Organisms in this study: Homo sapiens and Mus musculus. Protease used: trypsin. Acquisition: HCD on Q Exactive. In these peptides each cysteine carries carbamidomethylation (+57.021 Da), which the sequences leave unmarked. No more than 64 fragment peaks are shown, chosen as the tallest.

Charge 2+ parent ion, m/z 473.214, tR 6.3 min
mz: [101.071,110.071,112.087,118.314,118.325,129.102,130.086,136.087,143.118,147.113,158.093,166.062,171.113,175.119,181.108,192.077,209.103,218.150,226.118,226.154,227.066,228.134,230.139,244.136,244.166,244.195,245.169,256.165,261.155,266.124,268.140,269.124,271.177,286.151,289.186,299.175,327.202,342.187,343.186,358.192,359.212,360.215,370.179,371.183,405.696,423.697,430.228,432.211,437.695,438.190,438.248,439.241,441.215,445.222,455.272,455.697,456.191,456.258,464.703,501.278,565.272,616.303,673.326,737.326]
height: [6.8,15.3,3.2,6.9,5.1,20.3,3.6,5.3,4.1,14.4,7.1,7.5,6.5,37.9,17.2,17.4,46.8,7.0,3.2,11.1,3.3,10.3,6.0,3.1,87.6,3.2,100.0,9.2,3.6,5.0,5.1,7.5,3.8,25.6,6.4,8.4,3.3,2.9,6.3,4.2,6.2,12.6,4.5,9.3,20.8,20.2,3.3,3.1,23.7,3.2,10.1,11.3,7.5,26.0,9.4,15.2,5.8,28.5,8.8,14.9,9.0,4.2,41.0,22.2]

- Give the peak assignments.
  imm(H)	110.071
imm(R-NH3)	112.087
y1-NH3	158.093
y1	175.119
a2	181.108
b2	209.103
b3	266.124
y8-CH4SO 2+	405.696
y8 2+	437.695
prec-CH4SO 2+	441.215
prec-NH3 2+	464.703
y5-CH4SO	501.278
y5	565.272
y6-CH4SO	616.303
y7-CH4SO	673.326
y7	737.326

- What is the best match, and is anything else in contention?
  AHGN[Deamidated]SGM[Oxidation]VR [firm, 98%]

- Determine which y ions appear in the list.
  y1, y5, y7 and y8.

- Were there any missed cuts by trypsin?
  Count: 0.